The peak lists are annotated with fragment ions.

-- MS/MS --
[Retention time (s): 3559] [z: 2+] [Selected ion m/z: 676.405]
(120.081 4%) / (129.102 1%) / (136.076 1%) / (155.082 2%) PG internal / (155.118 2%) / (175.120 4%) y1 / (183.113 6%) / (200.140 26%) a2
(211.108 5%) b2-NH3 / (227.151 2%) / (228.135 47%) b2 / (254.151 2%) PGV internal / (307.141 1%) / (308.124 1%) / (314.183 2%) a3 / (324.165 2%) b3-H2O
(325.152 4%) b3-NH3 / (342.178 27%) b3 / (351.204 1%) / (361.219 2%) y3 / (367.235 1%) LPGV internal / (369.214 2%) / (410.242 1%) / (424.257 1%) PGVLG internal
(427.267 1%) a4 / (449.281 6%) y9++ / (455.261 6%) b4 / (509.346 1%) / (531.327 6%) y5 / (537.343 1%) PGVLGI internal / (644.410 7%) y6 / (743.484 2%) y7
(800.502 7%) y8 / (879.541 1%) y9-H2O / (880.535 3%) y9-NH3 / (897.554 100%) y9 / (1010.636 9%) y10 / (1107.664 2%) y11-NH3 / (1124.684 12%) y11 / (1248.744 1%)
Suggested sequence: NLNLPGVLGISVR
Reliability: 99%
Lower-ranked matches: nothing close
Matched intensity: 92%
Bonds covered: 9 of 12
Protein: LCCL domain-containing protein (FUG_LOCUS421389, A0A4E9E3X9)
Protein's organism: Gibberella zeae
Observed mass: 1350.795 Da

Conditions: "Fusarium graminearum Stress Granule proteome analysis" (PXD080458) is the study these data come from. The material is from Fusarium graminearum. The sample: extract: stress granule-enriched fraction. The enzyme used for digestion was trypsin. Data were collected on Q Exactive.